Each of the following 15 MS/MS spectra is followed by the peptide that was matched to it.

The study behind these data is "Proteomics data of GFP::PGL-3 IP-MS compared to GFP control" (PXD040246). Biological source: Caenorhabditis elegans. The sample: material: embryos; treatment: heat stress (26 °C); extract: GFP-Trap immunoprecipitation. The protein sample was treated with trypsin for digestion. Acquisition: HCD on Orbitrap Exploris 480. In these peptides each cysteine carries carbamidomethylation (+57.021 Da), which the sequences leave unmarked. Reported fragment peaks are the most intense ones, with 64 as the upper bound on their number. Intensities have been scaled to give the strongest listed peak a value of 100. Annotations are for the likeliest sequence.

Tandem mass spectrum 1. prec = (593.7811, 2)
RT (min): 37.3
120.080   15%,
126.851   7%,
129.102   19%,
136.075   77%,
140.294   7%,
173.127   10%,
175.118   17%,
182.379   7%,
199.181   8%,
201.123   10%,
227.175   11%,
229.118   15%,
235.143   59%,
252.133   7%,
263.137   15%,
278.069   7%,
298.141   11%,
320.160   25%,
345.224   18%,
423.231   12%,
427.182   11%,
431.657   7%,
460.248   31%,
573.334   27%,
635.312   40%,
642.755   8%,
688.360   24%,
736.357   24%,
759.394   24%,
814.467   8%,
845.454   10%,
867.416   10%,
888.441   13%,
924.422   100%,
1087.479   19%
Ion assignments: y1 175.12, y3 423.23, y5 635.31, y6 736.36, y7 867.42, y8 924.42, y9 1087.48, b2 263.14, b3 320.16, a2 235.14, imm F 120.08, imm Y 136.08
Proposed peptides:
- VYGMTPDFTR (confidence 99%)
Chemical formula: C53H79N13O16S
Theoretical neutral mass: 1185.5488 Da
Explained intensity: 58%
Order not fixed by the main ion series: P6-D7, F8-T9

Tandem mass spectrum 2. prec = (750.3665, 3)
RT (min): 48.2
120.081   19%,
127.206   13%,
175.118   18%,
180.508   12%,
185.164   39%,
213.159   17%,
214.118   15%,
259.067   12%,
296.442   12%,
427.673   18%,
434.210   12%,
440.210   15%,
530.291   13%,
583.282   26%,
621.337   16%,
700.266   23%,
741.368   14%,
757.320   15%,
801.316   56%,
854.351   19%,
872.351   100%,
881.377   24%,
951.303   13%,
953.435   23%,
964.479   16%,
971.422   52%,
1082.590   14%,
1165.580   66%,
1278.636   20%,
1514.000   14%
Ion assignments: y1 175.12, y5 700.27, y6 801.32, y7 872.35, y8 971.42, b2 213.16, b10 1165.58, b10^2+ 583.28, y7-H2O 854.35, y7-H2O^2+ 427.67, a2 185.16, imm F 120.08
Proposed peptides:
- VIWAHPEFGQIVATCSYDR (confidence 90%)
Chemical formula: C102H149N27O29S
Theoretical neutral mass: 2248.0735 Da
Explained intensity: 62%
Order not fixed by the main ion series: V1-I2, W3-Q10, C15-D18

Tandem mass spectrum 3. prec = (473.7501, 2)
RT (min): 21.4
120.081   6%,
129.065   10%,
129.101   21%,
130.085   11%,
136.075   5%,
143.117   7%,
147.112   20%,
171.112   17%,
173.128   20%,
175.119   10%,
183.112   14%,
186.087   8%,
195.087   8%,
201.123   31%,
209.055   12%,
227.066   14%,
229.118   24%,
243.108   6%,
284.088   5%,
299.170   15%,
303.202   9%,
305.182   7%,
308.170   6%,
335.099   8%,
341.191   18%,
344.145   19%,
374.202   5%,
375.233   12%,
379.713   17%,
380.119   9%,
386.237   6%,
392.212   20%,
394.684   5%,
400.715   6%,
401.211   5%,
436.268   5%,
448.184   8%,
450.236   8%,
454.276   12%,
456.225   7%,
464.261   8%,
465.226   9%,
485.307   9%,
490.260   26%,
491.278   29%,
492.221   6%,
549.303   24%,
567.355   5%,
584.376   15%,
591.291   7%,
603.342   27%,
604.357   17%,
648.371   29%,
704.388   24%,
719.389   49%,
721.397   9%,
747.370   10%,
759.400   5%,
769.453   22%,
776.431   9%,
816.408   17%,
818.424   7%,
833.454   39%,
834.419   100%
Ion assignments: y1 175.12, y3 375.23, y4 490.26, y5 603.34, y6 704.39, y7 818.42, b2 129.07, b3 243.11, y7-H2O^2+ 400.72, y7-NH3^2+ 401.21
Proposed peptides:
- AGNTLDSIR (confidence 90%)
Chemical formula: C38H67N13O15
Theoretical neutral mass: 945.4880 Da
Explained intensity: 14%
Order not fixed by the main ion series: A1-G2, S7-I8

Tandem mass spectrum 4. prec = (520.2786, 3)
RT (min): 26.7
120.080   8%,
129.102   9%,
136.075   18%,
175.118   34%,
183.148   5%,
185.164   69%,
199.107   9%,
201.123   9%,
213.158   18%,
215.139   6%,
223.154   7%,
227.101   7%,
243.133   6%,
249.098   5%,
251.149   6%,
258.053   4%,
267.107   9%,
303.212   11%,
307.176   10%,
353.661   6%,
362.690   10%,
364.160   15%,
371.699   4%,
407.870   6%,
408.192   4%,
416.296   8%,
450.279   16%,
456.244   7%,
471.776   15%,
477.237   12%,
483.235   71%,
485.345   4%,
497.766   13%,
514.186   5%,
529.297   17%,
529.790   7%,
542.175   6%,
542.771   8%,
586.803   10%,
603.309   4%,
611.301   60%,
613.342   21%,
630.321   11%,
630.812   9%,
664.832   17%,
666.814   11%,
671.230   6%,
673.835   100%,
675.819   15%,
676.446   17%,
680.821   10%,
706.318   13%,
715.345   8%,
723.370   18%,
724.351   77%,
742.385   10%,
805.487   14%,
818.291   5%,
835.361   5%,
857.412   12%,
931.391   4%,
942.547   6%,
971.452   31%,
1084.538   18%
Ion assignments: y1 175.12, y2 303.21, y3 416.30, y5 676.45, y6 805.49, y7 942.55, y7^2+ 471.78, y9^2+ 586.80, y10^2+ 630.32, y11^2+ 673.84, y12^2+ 723.37, b2 213.16, y11-H2O^2+ 664.83, a2 185.16, imm F 120.08
Proposed peptides:
- LVSSDDHEFIIKR (confidence 99%)
Chemical formula: C69H111N19O22
Theoretical neutral mass: 1557.8151 Da
Explained intensity: 36%
Order not fixed by the main ion series: F9-I10

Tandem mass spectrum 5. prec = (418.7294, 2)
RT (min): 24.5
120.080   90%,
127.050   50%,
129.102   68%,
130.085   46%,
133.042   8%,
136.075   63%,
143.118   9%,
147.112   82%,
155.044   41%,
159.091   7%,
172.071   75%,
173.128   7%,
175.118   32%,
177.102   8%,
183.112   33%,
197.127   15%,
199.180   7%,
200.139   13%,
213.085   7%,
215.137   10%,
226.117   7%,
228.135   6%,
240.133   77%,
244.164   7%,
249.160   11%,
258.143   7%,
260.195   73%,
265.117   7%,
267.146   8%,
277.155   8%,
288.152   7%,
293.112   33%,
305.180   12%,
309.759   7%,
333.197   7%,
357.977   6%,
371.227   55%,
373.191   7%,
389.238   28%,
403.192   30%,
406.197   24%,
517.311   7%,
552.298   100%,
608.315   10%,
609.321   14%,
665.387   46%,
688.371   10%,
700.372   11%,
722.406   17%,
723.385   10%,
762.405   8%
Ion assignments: y1 147.11, y2 260.20, y3 389.24, y4 552.30, y5 665.39, y5^2+ 333.20, b2 172.07, y1-H2O 129.10, y1-NH3 130.09, y3-H2O 371.23, y6-NH3 762.41, b2-NH3 155.04, b3-H2O 267.15, int(NI-CO) 200.14, int(NI) 228.14, int(IY-CO) 249.16, int(YE-CO) 265.12, int(IY) 277.16, int(YE) 293.11, int(IYE) 406.20, imm Y 136.08
Proposed peptides:
- GNIYEIK (confidence 98%)
Chemical formula: C38H61N9O12
Theoretical neutral mass: 835.4440 Da
Explained intensity: 60%
Order not fixed by the main ion series: G1-N2

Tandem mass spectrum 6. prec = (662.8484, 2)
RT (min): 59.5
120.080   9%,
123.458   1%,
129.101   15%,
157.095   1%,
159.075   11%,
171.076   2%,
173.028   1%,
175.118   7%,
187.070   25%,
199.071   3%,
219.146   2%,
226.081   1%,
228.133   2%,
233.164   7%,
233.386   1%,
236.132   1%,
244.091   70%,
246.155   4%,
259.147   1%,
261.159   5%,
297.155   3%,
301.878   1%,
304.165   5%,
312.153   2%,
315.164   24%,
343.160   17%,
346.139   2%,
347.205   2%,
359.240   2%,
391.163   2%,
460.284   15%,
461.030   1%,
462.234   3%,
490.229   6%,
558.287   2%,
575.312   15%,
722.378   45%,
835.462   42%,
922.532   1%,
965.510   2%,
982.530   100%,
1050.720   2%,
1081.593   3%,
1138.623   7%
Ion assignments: y1 175.12, y2 246.16, y3 359.24, y4 460.28, y5 575.31, y6 722.38, y7 835.46, y8 982.53, y9 1081.59, y10 1138.62, b2 187.07, b3 244.09, b4 343.16, b5 490.23, y5-NH3 558.29, y8-NH3 965.51, b3-H2O 226.08, a2 159.08, a4 315.16, a5 462.23, int(GV-CO) 129.10, int(GV) 157.10, int(AGV) 228.13, int(FL-CO) 233.16, int(FL) 261.16, int(GVF) 304.17, imm F 120.08
Proposed peptides:
- DAGVFLFDTIAR (confidence 99%)
Chemical formula: C61H93N15O18
Theoretical neutral mass: 1323.6823 Da
Explained intensity: 94%
Order not fixed by the main ion series: D1-A2

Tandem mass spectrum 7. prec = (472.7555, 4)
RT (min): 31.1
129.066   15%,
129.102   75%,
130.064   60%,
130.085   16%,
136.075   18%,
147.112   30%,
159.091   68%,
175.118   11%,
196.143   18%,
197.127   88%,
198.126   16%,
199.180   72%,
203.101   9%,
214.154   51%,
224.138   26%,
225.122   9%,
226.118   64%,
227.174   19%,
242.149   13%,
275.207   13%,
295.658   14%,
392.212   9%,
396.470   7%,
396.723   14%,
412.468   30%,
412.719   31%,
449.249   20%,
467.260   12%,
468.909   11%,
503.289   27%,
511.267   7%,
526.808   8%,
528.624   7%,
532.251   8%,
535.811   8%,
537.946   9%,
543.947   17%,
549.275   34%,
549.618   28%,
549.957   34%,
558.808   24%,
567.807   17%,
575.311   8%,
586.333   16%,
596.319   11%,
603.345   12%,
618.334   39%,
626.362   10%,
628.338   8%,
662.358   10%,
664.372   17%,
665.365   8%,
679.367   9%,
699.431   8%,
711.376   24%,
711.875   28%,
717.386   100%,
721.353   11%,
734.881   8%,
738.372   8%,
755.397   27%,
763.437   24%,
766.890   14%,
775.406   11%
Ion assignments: y1 147.11, y2 275.21, y5 664.37, y6 763.44, y8^2+ 503.29, y9^2+ 567.81, y10^2+ 618.33, y11^2+ 711.38, y12^2+ 775.41, y13^3+ 549.62, y13^4+ 412.47, b2 242.15, b4 467.26, y1-H2O 129.10, y1-NH3 130.09, y9-CH4SO^2+ 535.81, y9-H2O^2+ 558.81, y10-CH4SO^2+ 586.33, y12-NH3^2+ 766.89, b2-H2O 224.14, b2-NH3 225.12, b4-H2O 449.25, a2 214.15, imm W 159.09, y13^4+ 13C 412.72, y13^3+ 13C 549.96, y11^2+ 13C 711.88
Proposed peptides:
- QLPQWTENKVEM[+15.9949]IKK (confidence 99%)
Chemical formula: C84H138N22O25S
Theoretical neutral mass: 1886.9924 Da
Explained intensity: 48%
Order not fixed by the main ion series: Q1-L2, N8-K9, E11-I13

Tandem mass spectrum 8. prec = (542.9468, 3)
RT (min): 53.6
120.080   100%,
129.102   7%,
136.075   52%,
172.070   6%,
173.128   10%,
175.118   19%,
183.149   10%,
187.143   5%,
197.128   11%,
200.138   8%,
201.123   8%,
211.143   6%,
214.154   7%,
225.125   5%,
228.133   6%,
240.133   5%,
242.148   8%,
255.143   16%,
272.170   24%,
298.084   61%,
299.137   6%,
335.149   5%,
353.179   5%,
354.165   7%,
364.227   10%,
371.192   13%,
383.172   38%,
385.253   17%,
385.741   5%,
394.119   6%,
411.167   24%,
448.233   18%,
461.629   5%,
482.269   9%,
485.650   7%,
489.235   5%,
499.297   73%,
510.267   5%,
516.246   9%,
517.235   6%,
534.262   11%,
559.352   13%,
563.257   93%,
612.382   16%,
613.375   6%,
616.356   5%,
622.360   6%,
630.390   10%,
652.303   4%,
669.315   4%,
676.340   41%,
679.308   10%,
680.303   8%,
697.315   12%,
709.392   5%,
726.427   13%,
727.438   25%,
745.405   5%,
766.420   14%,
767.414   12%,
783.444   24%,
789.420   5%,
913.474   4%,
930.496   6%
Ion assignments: y1 175.12, y2 272.17, y3 385.25, y4 499.30, y5 612.38, y6 726.43, y7 783.44, b2 242.15, b3 371.19, b4 534.26, b5 697.32, y2-NH3 255.14, y4-NH3 482.27, y6-NH3 709.39, y7-NH3 766.42, y8-NH3 913.47, b2-NH3 225.13, b3-H2O 353.18, b3-NH3 354.17, b4-H2O 516.25, b4-NH3 517.24, b5-H2O 679.31, b5-NH3 680.30, a2 214.15, int(GN) 172.07, int(LP-CO) 183.15, int(NI-CO) 200.14, int(LP) 211.14, int(NI) 228.13, imm F 120.08, imm Y 136.08
Proposed peptides:
- QLEYYFGNINLPR (confidence 99%)
Chemical formula: C76H111N19O21
Theoretical neutral mass: 1625.8202 Da
Explained intensity: 52%
Order not fixed by the main ion series: Q1-L2

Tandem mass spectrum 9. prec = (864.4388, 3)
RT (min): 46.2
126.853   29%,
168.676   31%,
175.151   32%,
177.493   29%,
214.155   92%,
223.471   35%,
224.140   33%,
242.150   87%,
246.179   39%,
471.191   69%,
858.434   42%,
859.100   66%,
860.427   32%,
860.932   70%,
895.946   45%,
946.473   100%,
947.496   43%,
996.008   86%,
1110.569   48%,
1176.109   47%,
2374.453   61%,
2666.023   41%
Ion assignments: y2 246.18, y15^2+ 860.43, y16^2+ 895.95, y17^2+ 946.47, y18^2+ 996.01, b2 242.15, b2-H2O 224.14, b4-NH3 471.19, a2 214.16, prec-H2O^3+ 858.43
Proposed peptides:
- QLMDIVTASSNNM[+15.9949]QPEKLDTLVK (confidence 90%)
Chemical formula: C109H187N29O39S2
Theoretical neutral mass: 2590.2982 Da
Explained intensity: 54%
Order not fixed by the main ion series: Q1-L2, M3-I5, S9-L21, V22-K23

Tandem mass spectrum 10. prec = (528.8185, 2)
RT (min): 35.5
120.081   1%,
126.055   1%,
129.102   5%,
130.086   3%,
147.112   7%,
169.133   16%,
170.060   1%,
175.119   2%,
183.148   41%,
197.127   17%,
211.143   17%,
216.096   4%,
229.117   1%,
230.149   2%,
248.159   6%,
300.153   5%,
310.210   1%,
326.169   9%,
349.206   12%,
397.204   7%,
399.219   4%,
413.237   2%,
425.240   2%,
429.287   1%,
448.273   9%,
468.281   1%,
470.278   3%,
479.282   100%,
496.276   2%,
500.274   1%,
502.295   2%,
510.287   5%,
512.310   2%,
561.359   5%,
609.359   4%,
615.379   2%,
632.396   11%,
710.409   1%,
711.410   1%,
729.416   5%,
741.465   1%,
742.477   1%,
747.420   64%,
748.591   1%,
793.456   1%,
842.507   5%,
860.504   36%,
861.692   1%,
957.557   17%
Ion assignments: y1 147.11, y2 248.16, y3 349.21, y4 448.27, y5 561.36, y6 632.40, y7 747.42, y8 860.50, y9 957.56, y9^2+ 479.28, b2 197.13, b3 310.21, b4 425.24, b5 496.28, b6 609.36, y1-H2O 129.10, y1-NH3 130.09, y2-H2O 230.15, y7-H2O 729.42, y9-H2O^2+ 470.28, a2 169.13, a5 468.28, int(PI-CO) 183.15, int(PI) 211.14, int(ID) 229.12, int(IDA) 300.15, int(PID) 326.17, int(PIDA) 397.20, int(DAIV) 399.22, int(IDAI) 413.24, int(PIDAI) 510.29
Proposed peptides:
- VPIDAIVTTK (confidence 99%)
Chemical formula: C48H85N11O15
Theoretical neutral mass: 1055.6227 Da
Explained intensity: 93%
Order not fixed by the main ion series: none

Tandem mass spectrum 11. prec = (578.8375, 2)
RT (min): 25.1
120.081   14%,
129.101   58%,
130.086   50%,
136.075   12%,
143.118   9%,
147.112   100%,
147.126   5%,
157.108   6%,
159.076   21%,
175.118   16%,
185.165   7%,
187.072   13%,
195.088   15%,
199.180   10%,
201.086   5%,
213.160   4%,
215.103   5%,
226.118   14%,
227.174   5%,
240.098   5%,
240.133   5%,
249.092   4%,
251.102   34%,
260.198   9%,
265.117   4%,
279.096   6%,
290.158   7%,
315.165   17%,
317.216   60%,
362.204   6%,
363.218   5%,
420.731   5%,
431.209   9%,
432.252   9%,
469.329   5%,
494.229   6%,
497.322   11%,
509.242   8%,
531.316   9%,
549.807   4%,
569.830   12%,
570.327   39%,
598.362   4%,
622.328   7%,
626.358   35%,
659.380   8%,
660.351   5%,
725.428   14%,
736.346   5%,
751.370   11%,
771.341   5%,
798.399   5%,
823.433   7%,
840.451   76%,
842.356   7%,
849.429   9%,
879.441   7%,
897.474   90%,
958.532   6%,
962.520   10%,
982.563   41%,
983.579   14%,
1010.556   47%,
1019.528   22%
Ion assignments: y1 147.11, y2 260.20, y3 317.22, y5 531.32, y6 660.35, b4 497.32, b5 626.36, b6 725.43, b6^2+ 363.22, b7 840.45, b7^2+ 420.73, b8 897.47, b9 1010.56, y1-H2O 129.10, y1-NH3 130.09, y9-H2O 982.56, b7-NH3 823.43, a5 598.36, prec-H2O^2+ 569.83, prec-NH3^2+ 570.33, int(IV-CO) 185.17, int(IV) 213.16, int(VD) 215.10
Proposed peptides:
- RQIVEVDGIK (confidence 99%)
Chemical formula: C50H89N15O16
Theoretical neutral mass: 1155.6612 Da
Explained intensity: 64%
Order not fixed by the main ion series: R1-V4

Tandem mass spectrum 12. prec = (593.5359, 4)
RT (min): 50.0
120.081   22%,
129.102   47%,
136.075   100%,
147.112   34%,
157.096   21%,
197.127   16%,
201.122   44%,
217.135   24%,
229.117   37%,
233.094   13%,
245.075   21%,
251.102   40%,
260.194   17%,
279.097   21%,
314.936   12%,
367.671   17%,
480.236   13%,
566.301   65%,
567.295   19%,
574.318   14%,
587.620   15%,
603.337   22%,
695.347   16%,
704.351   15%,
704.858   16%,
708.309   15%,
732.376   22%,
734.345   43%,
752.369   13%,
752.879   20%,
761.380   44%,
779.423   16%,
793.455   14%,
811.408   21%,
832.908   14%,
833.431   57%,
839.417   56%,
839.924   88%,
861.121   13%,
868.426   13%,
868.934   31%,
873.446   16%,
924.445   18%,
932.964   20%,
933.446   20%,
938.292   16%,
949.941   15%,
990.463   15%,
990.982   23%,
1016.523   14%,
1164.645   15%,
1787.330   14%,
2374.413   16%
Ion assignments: y1 147.11, y5 566.30, y6 695.35, y10 1164.65, y14^2+ 832.91, y15^2+ 868.43, y16^2+ 932.96, y17^2+ 990.46, b2 229.12, y1-H2O 129.10, y10-NH3^2+ 574.32, y16-NH3^2+ 924.45, a2 201.12, imm Y 136.08
Proposed peptides:
- LDYDEAANEWLKEVEPNAHK (confidence 90%)
Chemical formula: C105H155N27O36
Theoretical neutral mass: 2370.1128 Da
Explained intensity: 33%
Order not fixed by the main ion series: L1-D2, A7-W10, L11-V14, P16-H19

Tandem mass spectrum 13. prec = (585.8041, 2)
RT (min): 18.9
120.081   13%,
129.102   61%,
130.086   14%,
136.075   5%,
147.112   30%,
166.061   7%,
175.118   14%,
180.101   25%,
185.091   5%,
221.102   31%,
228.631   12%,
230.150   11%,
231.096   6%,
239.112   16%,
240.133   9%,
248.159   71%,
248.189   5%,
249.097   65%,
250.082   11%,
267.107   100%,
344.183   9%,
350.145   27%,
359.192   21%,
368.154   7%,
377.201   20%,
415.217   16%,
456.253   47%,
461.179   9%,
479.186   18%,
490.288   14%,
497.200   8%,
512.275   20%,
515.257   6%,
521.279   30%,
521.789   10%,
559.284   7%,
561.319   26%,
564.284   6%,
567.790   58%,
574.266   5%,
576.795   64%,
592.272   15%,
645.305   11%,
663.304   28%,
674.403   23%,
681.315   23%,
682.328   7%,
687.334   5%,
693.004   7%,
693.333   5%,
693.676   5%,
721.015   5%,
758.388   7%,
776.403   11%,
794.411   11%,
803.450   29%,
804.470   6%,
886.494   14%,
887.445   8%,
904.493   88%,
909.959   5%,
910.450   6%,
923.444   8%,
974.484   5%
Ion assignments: y1 147.11, y2 248.16, y3 377.20, y4 490.29, y5 561.32, y6 674.40, y7 803.45, y8 904.49, y9^2+ 521.28, b2 267.11, b3 368.15, b4 497.20, b6 681.32, b8 923.44, y1-H2O 129.10, y1-NH3 130.09, y2-H2O 230.15, y3-H2O 359.19, y9-H2O^2+ 512.28, b2-H2O 249.10, b3-H2O 350.15, b4-H2O 479.19, b5-H2O 592.27, b6-H2O 663.30, a2 239.11, prec-H2O^2+ 576.80, int(TE) 231.10, int(TELA) 415.22
Proposed peptides:
- EHTELAIETK (confidence 99%)
Chemical formula: C50H83N13O19
Theoretical neutral mass: 1169.5928 Da
Explained intensity: 68%
Order not fixed by the main ion series: none

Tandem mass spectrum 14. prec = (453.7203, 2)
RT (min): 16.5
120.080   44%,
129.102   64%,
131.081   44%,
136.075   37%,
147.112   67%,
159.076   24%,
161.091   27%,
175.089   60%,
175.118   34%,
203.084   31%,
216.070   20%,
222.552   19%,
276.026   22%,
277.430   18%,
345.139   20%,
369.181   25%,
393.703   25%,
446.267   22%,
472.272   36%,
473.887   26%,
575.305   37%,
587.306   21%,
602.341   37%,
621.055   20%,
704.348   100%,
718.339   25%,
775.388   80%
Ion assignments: y1 175.12, y4 446.27, y5 575.31, y6 704.35, y7 775.39, b2 203.08, a2 175.09
Proposed peptides:
- MAEELASR (confidence 99%)
Chemical formula: C36H63N11O14S
Theoretical neutral mass: 905.4277 Da
Explained intensity: 37%
Order not fixed by the main ion series: L5-S7

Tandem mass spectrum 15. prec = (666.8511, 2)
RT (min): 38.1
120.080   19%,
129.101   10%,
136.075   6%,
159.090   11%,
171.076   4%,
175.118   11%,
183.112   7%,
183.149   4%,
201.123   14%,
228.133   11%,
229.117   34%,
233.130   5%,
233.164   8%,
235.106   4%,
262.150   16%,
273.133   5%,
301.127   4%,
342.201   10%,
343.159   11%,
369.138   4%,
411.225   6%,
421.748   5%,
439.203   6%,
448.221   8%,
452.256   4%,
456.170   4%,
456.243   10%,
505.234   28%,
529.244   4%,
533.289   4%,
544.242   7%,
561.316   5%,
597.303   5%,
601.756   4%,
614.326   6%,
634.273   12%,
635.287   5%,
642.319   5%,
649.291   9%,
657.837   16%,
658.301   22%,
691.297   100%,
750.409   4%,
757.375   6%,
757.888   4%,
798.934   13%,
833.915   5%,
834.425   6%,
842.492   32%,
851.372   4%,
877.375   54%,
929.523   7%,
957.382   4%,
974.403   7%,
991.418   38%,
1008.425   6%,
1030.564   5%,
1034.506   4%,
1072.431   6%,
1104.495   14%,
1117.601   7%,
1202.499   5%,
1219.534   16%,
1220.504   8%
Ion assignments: y1 175.12, y4 561.32, y7 842.49, y7^2+ 421.75, y8 929.52, y9 1030.56, y10 1117.60, prec-H2O^2+ 657.84
Proposed peptides:
- QSSTSPALICLR (confidence 90%)
Chemical formula: C55H97N17O19S
Theoretical neutral mass: 1331.6867 Da
Explained intensity: 12%
Order not fixed by the main ion series: Q1-S2, P6-L8, I9-L11